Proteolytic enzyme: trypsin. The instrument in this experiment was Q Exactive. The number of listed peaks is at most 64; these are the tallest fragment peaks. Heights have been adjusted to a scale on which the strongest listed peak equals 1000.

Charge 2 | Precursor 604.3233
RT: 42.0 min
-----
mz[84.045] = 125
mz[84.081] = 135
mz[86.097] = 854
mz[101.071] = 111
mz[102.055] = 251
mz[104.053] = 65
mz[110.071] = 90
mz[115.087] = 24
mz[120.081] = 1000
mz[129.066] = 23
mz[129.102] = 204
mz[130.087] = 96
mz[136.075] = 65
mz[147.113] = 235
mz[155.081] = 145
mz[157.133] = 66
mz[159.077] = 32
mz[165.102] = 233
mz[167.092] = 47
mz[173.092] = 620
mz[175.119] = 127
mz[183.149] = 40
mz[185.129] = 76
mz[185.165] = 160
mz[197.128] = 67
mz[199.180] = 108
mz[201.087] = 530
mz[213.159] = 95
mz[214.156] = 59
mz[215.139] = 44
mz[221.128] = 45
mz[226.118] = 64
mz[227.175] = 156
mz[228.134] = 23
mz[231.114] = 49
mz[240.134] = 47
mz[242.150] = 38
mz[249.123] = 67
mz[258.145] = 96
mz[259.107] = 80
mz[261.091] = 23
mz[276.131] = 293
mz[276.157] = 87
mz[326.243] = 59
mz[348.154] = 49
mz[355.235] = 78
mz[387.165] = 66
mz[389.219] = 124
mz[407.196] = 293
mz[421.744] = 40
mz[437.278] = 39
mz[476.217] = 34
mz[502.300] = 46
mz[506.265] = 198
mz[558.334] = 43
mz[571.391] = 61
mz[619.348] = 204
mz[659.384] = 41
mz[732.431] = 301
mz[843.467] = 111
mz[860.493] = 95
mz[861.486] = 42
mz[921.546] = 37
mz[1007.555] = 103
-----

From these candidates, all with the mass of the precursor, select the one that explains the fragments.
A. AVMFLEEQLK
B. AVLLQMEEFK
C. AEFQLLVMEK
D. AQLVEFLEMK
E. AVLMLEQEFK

AEFQLLVMEK, labeled C. Compare the matched b and y ions: 1 for A, 1 for B, 11 for C, 2 for D and 1 for E.

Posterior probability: 0.99
What each peak is:
y(1)	147.11
y(2)	276.16
y(3)	407.20
y(4)	506.27
y(5)	619.35
y(6)	732.43
y(7)	860.49
y(8)	1007.56
b(2)	201.09
b(3)	348.15
b(4)	476.22
y(1)-H2O	129.10
y(1)-NH3	130.09
y(2)-H2O	258.15
y(7)-NH3	843.47
y(7)-H2O++	421.74
a(2)	173.09
LV-CO internal	185.17
LL-CO internal	199.18
LV internal	213.16
QL-CO internal	214.16
LL internal	227.18
QL internal	242.15
ME internal	261.09
FQ internal	276.13
LLV internal	326.24
QLL internal	355.24
FQL internal	389.22
FQLL internal	502.30
imm. E-H2O	84.05
imm. K-NH3	84.08
imm. L/I	86.10
imm. Q	101.07
imm. E	102.06
imm. M	104.05
imm. F	120.08